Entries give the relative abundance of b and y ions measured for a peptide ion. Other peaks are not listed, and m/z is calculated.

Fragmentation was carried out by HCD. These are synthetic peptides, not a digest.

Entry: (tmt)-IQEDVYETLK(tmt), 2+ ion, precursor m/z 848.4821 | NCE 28
343.254[100%] b1, 376.276[94%] y1, 471.313[38%] b2, 489.360[29%] y2, 590.407[51%] y3
600.355[29%] b3, 677.359[1%] y9++, 715.382[90%] b4, 719.450[24%] y4, 814.451[35%] b5
882.513[34%] y5, 977.514[12%] b6, 981.582[39%] y6, 1096.609[16%] y7, 1106.557[19%] b7
1207.604[9%] b8, 1225.651[10%] y8, 1320.688[8%] b9, 1353.710[22%] y9

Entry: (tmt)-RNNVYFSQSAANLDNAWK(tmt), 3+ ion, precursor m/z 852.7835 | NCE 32
307.682[4%] b3++, 357.216[7%] b4++, 376.276[75%] y1, 438.748[17%] b5++, 500.314[2%] b2
512.282[15%] b6++, 555.798[12%] b7++, 562.355[93%] y2, 614.357[4%] b3, 619.828[46%] b8++
633.392[48%] y3, 663.344[68%] b9++, 698.862[71%] b10++, 713.426[11%] b4, 734.381[63%] b11++
747.435[59%] y4, 791.402[100%] b12++, 847.944[22%] b13++, 862.462[73%] y5, 876.489[13%] b5
905.458[51%] b14++, 962.479[22%] b15++, 975.546[25%] y6, 997.998[13%] b16++, 1023.557[10%] b6
1089.589[18%] y7, 1110.589[5%] b7, 1160.626[12%] y8, 1231.663[6%] y9, 1238.648[6%] b8
1318.695[5%] y10, 1467.754[3%] b11

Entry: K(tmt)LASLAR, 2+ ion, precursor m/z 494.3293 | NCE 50
175.119[100%] y1, 246.156[9%] y2, 359.240[5%] y3, 446.272[5%] y4, 471.349[52%] b2
517.309[7%] y5, 542.386[40%] b3, 629.418[25%] b4, 742.502[2%] b5

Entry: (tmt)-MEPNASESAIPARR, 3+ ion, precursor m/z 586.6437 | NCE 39
175.119[61%] y1, 250.159[37%] y4++, 306.701[9%] y5++, 331.220[2%] y2, 342.219[5%] y6++
361.211[18%] b1, 385.735[31%] y7++, 402.257[4%] y3, 450.257[4%] y8++, 490.253[72%] b2
493.773[7%] y9++, 499.310[67%] y4, 529.291[2%] y10++, 587.306[100%] b3, 612.394[8%] y5
634.839[33%] y12++, 683.431[5%] y6, 699.360[6%] y13++, 701.349[38%] b4, 770.463[9%] y7
772.386[23%] b5, 792.406[9%] b13++, 859.418[11%] b6, 899.506[3%] y8, 986.538[2%] y9
988.461[6%] b7, 1075.493[5%] b8, 1146.530[8%] b9, 1259.614[2%] b10

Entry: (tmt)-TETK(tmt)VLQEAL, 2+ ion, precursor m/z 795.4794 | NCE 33
132.102[2%] y1, 203.139[2%] y2, 331.218[6%] b1, 460.260[9%] b2, 509.321[23%] b5++
561.308[3%] b3, 565.853[36%] y8++, 629.892[55%] b7++, 694.414[100%] b8++, 729.932[73%] b9++
918.566[2%] b4, 1017.634[4%] b5, 1029.651[2%] y7, 1130.698[8%] y8, 1258.777[2%] b7
1259.741[3%] y9

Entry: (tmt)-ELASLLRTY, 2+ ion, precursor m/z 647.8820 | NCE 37
182.081[12%] y1, 283.129[22%] y2, 359.213[58%] b1, 439.230[6%] y3, 472.297[28%] b2
506.821[60%] b7++, 543.334[60%] b3, 552.314[7%] y4, 557.345[15%] b8++, 630.366[95%] b4
665.398[7%] y5, 743.450[100%] b5, 752.430[20%] y6, 823.467[36%] y7, 856.534[44%] b6
936.551[75%] y8

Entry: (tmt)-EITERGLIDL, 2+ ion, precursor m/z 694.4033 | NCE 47
132.102[12%] y1, 247.129[18%] y2, 359.213[100%] b1, 360.213[9%] y3, 429.748[23%] b5++
458.258[20%] b6++, 458.759[5%] y8++, 472.297[66%] b2, 473.297[9%] y4, 514.801[8%] b7++
571.343[5%] b8++, 573.345[56%] b3, 628.856[7%] b9++, 702.387[44%] b4, 915.510[3%] b6
916.510[15%] y8, 1028.594[8%] b7, 1029.594[14%] y9

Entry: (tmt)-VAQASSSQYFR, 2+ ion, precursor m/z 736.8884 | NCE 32
175.119[56%] y1, 322.187[8%] y2, 329.239[100%] b1, 400.276[48%] b2, 485.251[6%] y3
528.334[45%] b3, 599.371[28%] b4, 613.309[4%] y4, 686.403[21%] b5, 700.341[7%] y5
773.435[16%] b6, 787.373[10%] y6, 860.468[14%] b7, 874.405[24%] y7, 945.442[31%] y8
988.526[34%] b8, 1073.501[28%] y9, 1144.538[88%] y10, 1151.589[20%] b9, 1298.658[15%] b10

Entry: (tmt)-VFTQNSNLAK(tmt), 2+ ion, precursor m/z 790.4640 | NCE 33
329.239[100%] b1, 376.276[88%] y1, 447.313[51%] y2, 476.307[46%] b2, 560.397[18%] y3
577.355[26%] b3, 674.440[23%] y4, 705.413[24%] b4, 761.472[27%] y5, 819.456[16%] b5
875.515[32%] y6, 906.488[10%] b6, 1003.573[18%] y7, 1020.531[21%] b7, 1104.621[22%] y8
1133.615[14%] b8, 1204.652[15%] b9, 1251.689[39%] y9